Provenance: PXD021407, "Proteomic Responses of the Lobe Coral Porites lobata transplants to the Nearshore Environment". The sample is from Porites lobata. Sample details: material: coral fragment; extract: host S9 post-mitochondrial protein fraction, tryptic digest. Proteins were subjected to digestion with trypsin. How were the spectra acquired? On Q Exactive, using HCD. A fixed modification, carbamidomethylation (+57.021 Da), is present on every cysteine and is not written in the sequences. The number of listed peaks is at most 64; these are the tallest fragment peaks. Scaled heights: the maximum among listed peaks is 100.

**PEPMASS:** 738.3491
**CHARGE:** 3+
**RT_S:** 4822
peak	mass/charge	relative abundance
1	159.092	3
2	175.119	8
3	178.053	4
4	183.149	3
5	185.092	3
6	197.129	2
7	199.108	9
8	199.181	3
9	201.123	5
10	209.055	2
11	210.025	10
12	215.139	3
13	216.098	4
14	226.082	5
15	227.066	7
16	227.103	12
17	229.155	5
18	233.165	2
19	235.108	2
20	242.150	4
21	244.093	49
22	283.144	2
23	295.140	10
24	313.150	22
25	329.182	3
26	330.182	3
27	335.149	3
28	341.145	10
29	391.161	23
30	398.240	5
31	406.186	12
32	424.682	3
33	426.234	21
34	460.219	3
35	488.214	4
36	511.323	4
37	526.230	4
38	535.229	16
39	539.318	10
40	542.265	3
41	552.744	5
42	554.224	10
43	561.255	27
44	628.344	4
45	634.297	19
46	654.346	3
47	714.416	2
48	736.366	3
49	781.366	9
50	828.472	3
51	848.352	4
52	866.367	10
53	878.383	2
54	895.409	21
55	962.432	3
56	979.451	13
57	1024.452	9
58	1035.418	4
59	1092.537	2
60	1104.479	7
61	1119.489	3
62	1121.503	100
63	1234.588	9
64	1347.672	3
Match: DQFYPSQLLPENFVEACR
Confidence: 0.99
Mods: only the fixed ones
Molecular formula: C99H145N25O31S
Calculated monoisotopic mass: 2212.0259 Da
Intensity explained: 84%
Backbone bonds with an ion: 14 of 17
Taxon: Porites lobata
Order not shown by the fragments: D1-Q2, P5-Q7
Matched peaks: y1 (175.12), int. PS (185.09), int. PE-CO (199.11), a2 (216.10), b2-H2O (226.08), b2-NH3 (227.07), int. PE (227.10), int. QL (242.15), b2 (244.09), int. PSQ-H2O (295.14), int. PSQ (313.15), int. SQL (329.18), y2 (335.15), int. PEN (341.15), b3 (391.16), y3 (406.19), int. PSQL (426.23), int. PENF (488.21), a4 (526.23), y4 (535.23), int. PSQLL (539.32), y9-NH3++ (552.74), b4 (554.22), y9++ (561.26), y5 (634.30), y6 (781.37), b7-H2O (848.35), b7 (866.37), y7-NH3 (878.38), y7 (895.41), b8-NH3 (962.43), b8 (979.45), y8 (1024.45), b9 (1092.54), y9-NH3 (1104.48), y9 (1121.50), y10 (1234.59), y11 (1347.67)